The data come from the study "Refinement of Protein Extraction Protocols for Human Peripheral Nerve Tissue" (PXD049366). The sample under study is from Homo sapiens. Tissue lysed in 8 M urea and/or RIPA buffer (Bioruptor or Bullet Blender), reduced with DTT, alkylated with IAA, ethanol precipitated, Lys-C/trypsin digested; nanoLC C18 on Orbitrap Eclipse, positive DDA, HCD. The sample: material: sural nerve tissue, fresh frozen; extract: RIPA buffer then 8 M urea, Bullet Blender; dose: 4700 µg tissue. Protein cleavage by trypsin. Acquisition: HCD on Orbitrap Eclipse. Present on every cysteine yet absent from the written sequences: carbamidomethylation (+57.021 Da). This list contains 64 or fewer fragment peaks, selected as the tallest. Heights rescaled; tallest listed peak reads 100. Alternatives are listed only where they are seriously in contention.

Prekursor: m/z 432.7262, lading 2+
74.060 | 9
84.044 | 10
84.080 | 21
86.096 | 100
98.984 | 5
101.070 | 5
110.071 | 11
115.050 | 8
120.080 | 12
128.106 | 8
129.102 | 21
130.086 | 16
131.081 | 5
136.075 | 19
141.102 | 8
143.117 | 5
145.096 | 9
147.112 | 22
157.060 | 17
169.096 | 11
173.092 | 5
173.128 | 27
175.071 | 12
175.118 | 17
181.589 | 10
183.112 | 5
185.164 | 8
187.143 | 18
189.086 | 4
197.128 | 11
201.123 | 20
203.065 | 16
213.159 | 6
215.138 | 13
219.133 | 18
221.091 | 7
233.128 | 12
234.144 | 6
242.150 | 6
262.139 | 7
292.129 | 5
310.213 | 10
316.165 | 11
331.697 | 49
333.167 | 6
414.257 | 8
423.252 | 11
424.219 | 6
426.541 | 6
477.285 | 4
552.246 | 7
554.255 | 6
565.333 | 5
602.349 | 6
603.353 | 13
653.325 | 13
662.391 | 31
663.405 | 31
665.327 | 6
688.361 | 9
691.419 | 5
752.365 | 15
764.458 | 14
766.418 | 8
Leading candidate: SDPAFISK
Confidence: 95%
Other contenders: none close
Modifications: none; Elemental formula: C39H61N9O13; Intensity explained: 39%; Cleavages seen: 4 of 7; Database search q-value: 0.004; Peptide ends: one end was not made by the enzyme; Order taken from the database: S1-D2, A4-I6
Interpreted peaks: 84.08 K-NH3 immonium | 86.10 L/I immonium | 120.08 F immonium | 129.10 y1-H2O+ | 130.09 y1-NH3+ | 147.11 y1+ | 175.07 a2+ | 203.07 b2+ | 234.14 y2+ | 316.17 PAF internal | 331.70 y6++ | 565.33 y5+ | 662.39 y6+